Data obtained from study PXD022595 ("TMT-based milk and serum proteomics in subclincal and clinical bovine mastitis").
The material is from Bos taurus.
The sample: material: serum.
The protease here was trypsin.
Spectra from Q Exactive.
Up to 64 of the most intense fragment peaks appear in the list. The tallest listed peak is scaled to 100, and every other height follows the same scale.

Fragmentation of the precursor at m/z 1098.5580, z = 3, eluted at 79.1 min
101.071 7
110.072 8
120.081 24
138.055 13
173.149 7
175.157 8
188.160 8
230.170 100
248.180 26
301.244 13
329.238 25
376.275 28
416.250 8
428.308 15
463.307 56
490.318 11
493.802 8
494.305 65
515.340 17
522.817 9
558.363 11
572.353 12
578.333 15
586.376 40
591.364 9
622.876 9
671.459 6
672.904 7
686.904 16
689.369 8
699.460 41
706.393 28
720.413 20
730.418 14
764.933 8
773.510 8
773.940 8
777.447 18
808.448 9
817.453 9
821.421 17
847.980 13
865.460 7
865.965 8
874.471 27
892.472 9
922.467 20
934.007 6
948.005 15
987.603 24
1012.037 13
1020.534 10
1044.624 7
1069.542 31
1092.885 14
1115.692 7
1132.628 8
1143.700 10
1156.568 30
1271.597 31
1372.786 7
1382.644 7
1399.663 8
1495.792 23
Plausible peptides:
  [+229.1629]-WK[+229.1629]VDGVTQSSSNFQN[+0.9840]SFTDQDSK[+229.1629], 0.98
Modifications: a TMT 6/10/11-plex tag on the N-terminus, a TMT 6/10/11-plex tag on K2, deamidation on N15 and a TMT 6/10/11-plex tag on K23 | Chemical formula: C135[13C]12H224N33[15N]3O49 | Precursor mass error: +2.0 ppm | Order not fixed by the main ion series: V3-D4
Explained peaks:
101.071 7 immonium Q
110.072 8 ?
120.081 24 immonium F
138.055 13 ?
173.149 7 ?
175.157 8 ?
188.160 8 ?
230.170 100 tag ion
248.180 26 ?
301.244 13 ?
329.238 25 ?
376.275 28 y1
416.250 8 b1
428.308 15 ?
463.307 56 y2
490.318 11 ?
493.802 8 ?
494.305 65 b4^2
515.340 17 ?
522.817 9 b5^2
558.363 11 ?
572.353 12 b6^2
578.333 15 y3
586.376 40 ?
591.364 9 ?
622.876 9 b7^2
671.459 6 ?
672.904 7 ?
686.904 16 b8^2
689.369 8 y4-NH3
699.460 41 ?
706.393 28 y4
720.413 20 ?
730.418 14 b9^2
764.933 8 b10-H2O^2
773.510 8 b2
773.940 8 b10^2
777.447 18 ?
808.448 9 b11-H2O^2
817.453 9 b11^2
821.421 17 y5
847.980 13 ?
865.460 7 b12-H2O^2
865.965 8 b12-NH3^2
874.471 27 b12^2
892.472 9 ?
922.467 20 y6
934.007 6 ?
948.005 15 b13^2
987.603 24 b4
1012.037 13 b14^2
1020.534 10 ?
1044.624 7 b5
1069.542 31 y7
1092.885 14 precursor-NH3^3
1115.692 7 a6
1132.628 8 ?
1143.700 10 b6
1156.568 30 y8
1271.597 31 y9
1372.786 7 b8
1382.644 7 y10-NH3
1399.663 8 y10
1495.792 23 ?